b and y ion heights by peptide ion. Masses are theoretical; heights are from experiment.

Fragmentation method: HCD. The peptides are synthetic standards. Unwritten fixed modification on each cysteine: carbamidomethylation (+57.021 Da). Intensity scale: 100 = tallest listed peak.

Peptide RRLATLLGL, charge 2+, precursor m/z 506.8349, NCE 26
* 132.102,52% = y1+
* 189.123,47% = y2+
* 302.207,23% = y3+
* 313.210,15% = b2+
* 356.235,30% = b6++
* 412.777,100% = b7++
* 441.288,40% = b8++
* 711.462,18% = b6+

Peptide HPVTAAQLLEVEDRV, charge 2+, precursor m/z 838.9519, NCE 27
* 235.119,100% = b2+
* 274.187,20% = y2+
* 334.187,13% = b3+
* 389.214,12% = y3+
* 435.235,6% = b4+
* 506.272,7% = b5+
* 518.257,8% = y4+
* 577.309,7% = b6+
* 617.325,14% = y5+
* 746.368,11% = y6+
* 770.422,66% = y14++
* 780.412,16% = b14++
* 859.452,14% = y7+
* 972.536,14% = y8+
* 1100.595,14% = y9+
* 1171.632,21% = y10+
* 1242.669,14% = y11+
* 1343.717,41% = y12+
* 1442.785,47% = y13+
* 1539.838,25% = y14+

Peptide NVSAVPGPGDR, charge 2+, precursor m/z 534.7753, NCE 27
* 175.119,3% = y1+
* 214.119,30% = b2+
* 299.651,4% = y6++
* 301.151,4% = b3+
* 349.185,1% = y7++
* 372.188,17% = b4+
* 428.220,1% = y9++
* 471.256,11% = b5+
* 477.754,1% = y10++
* 501.242,3% = y5+
* 568.309,1% = b6+
* 598.294,100% = y6+
* 697.363,12% = y7+
* 768.400,11% = y8+
* 855.432,62% = y9+

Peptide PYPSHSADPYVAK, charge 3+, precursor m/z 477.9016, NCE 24
* 147.113,9% = y1+
* 218.150,6% = y2+
* 261.123,29% = b2+
* 291.637,5% = b5++
* 317.218,3% = y3+
* 335.153,6% = b6++
* 382.203,7% = y7++
* 428.185,15% = b8++
* 494.248,13% = y9++
* 537.764,5% = y10++
* 558.243,3% = b10++
* 577.334,19% = y5+
* 586.291,100% = y11++
* 643.296,4% = b12++
* 667.822,24% = y12++
* 692.361,14% = y6+
* 763.398,4% = y7+
* 850.430,10% = y8+

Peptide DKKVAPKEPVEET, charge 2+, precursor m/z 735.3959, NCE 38
* 120.066,53% = y1+
* 244.129,62% = b2+
* 249.108,10% = y2+
* 372.224,42% = b3+
* 378.151,17% = y3+
* 448.764,11% = b8++
* 471.293,72% = b4+
* 477.219,3% = y4+
* 497.290,15% = b9++
* 542.330,78% = b5+
* 546.824,8% = b10++
* 574.272,100% = y5+
* 613.835,3% = y11++
* 639.382,5% = b6+
* 675.867,5% = b12++
* 677.882,2% = y12++
* 703.314,9% = y6+
* 767.477,6% = b7+
* 831.409,10% = y7+
* 896.520,23% = b8+
* 928.462,56% = y8+
* 993.573,3% = b9+
* 999.499,31% = y9+
* 1092.641,11% = b10+
* 1098.568,13% = y10+
* 1221.684,6% = b11+
* 1226.663,7% = y11+

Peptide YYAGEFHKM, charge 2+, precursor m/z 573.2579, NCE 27
* 150.058,2% = y1+
* 278.153,8% = y2+
* 327.134,32% = b2+
* 374.676,1% = y6++
* 398.171,6% = b3+
* 410.195,9% = y7++
* 415.212,7% = y3+
* 491.726,14% = y8++
* 498.732,1% = b8++
* 562.281,6% = y4+
* 584.235,1% = b5+
* 691.323,3% = y5+
* 731.304,1% = b6+
* 748.345,27% = y6+
* 819.382,100% = y7+
* 868.362,3% = b7+
* 982.445,17% = y8+
* 996.457,1% = b8+

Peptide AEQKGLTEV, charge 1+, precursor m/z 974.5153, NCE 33
* 201.087,45% = b2+
* 329.146,74% = b3+
* 514.262,100% = b5+
* 627.346,75% = b6+
* 646.377,53% = y6+
* 728.394,57% = b7+

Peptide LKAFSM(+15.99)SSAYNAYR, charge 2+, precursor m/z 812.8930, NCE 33
* 175.119,37% = y1+
* 242.186,83% = b2+
* 313.223,60% = b3+
* 338.182,13% = y2+
* 409.219,14% = y3+
* 460.292,13% = b4+
* 523.262,21% = y4+
* 539.735,5% = y9++
* 583.251,4% = y10++
* 656.785,5% = y11++
* 686.326,23% = y5+
* 756.351,51% = y13++
* 757.363,28% = y6+
* 781.391,43% = b7+
* 844.395,56% = y7+
* 931.427,100% = y8+
* 1078.462,29% = y9+
* 1165.494,61% = y10+
* 1312.563,52% = y11+
* 1383.600,76% = y12+

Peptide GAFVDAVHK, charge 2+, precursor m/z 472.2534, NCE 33
* 129.066,26% = b2+
* 147.113,41% = y1+
* 276.134,32% = b3+
* 284.172,45% = y2+
* 334.690,6% = y6++
* 383.240,8% = y3+
* 408.224,30% = y7++
* 443.743,4% = y8++
* 454.277,21% = y4+
* 569.304,100% = y5+
* 668.373,59% = y6+
* 815.441,22% = y7+

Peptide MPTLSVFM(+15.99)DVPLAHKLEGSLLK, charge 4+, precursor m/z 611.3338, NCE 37
* 147.113,34% = y1+
* 187.144,8% = y3++
* 229.101,7% = b2+
* 260.197,17% = y2+
* 330.148,10% = b3+
* 512.811,24% = y9++
* 517.334,8% = y5+
* 530.264,11% = b5+
* 548.330,19% = y10++
* 604.872,14% = y11++
* 629.333,16% = b6+
* 646.377,13% = y6+
* 653.398,100% = y12++
* 702.932,8% = y13++
* 759.461,23% = y7+
* 760.446,12% = y14++
* 776.401,19% = b7+
* 887.556,25% = y8+
* 1024.615,14% = y9+
* 1038.464,12% = b9+
* 1095.652,8% = y10+
* 1305.789,9% = y12+

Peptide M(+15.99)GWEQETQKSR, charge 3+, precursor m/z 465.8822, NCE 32
* 175.119,30% = y1+
* 205.064,27% = b2+
* 262.151,70% = y2+
* 310.180,34% = y5++
* 374.701,16% = y6++
* 390.246,79% = y3+
* 438.730,33% = y7++
* 503.252,100% = y8++
* 518.305,63% = y4+
* 520.186,5% = b4+
* 596.291,33% = y9++
* 619.352,78% = y5+
* 624.802,58% = y10++
* 648.245,4% = b5+
* 748.395,50% = y6+
* 876.453,46% = y7+
* 1005.496,23% = y8+

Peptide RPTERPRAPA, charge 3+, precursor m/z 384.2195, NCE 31
* 187.108,54% = y2+
* 254.161,20% = b2+
* 320.680,16% = b5++
* 334.204,17% = y6++
* 369.206,8% = b6++
* 484.251,15% = b4+
* 497.775,100% = y9++
* 511.299,73% = y5+

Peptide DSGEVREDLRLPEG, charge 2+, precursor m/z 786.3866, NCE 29
* 203.066,1% = b2+
* 205.082,1% = y2+
* 302.135,20% = y3+
* 389.130,4% = b4+
* 415.219,4% = y4+
* 488.199,1% = b5+
* 542.791,2% = y9++
* 571.320,2% = y5+
* 579.281,18% = b10++
* 592.325,26% = y10++
* 635.823,10% = b11++
* 644.300,2% = b6+
* 684.404,65% = y6+
* 728.873,100% = y13++
* 748.871,17% = b13++
* 773.342,7% = b7+
* 799.431,3% = y7+
* 888.369,49% = b8+
* 928.473,4% = y8+
* 1001.453,2% = b9+

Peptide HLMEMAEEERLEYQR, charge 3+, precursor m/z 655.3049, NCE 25
* 175.119,3% = y1+
* 251.150,36% = b2+
* 303.178,1% = y2+
* 382.191,2% = b3+
* 432.738,2% = y6++
* 466.241,3% = y3+
* 497.259,10% = y7++
* 511.233,2% = b4+
* 561.781,4% = y8++
* 595.283,1% = y4+
* 626.302,1% = y9++
* 628.774,1% = b10++
* 642.274,1% = b5+
* 661.820,4% = y10++
* 685.316,1% = b11++
* 708.367,1% = y5+
* 713.311,1% = b6+
* 727.341,9% = y11++
* 749.837,3% = b12++
* 791.862,14% = y12++
* 831.369,1% = b13++
* 842.354,1% = b7+
* 857.382,100% = y13++
* 895.398,1% = b14++
* 913.924,37% = y14++
* 971.396,2% = b8+
* 1100.439,1% = b9+